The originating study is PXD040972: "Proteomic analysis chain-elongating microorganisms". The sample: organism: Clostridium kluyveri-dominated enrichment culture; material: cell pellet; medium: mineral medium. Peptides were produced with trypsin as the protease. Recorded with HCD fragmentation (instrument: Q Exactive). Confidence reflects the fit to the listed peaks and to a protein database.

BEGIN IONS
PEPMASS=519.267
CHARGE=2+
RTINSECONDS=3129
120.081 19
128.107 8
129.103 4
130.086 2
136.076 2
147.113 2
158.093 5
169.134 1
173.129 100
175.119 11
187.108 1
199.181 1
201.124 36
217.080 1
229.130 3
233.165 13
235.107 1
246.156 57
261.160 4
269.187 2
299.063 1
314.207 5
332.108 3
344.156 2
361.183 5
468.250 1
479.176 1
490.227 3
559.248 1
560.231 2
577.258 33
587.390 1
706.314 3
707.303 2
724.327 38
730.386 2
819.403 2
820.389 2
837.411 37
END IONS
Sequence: SILFSEDAR, probability 99%
PTMs: none | Elemental formula: C45H72N12O16 | Calculated mass: 1036.5189 Da | Intensity explained: 93% | Bonds covered: 7 of 8 | Neutral mass: 1036.519 Da | Order not shown by the fragments: S1-I2
Peaks accounted for:
120.081,immonium F
158.093,y1-NH3
173.129,a2
175.119,y1
201.124,b2
217.080,int(SE)
229.130,y2-NH3
233.165,int(LF-CO)
235.107,int(FS)
246.156,y2
261.160,int(LF)
314.207,b3
332.108,int(SED)
344.156,y3-NH3
361.183,y3
479.176,int(FSED)
490.227,y4
559.248,y5-H2O
560.231,y5-NH3
577.258,y5
706.314,y6-H2O
707.303,y6-NH3
724.327,y6
819.403,y7-H2O
820.389,y7-NH3
837.411,y7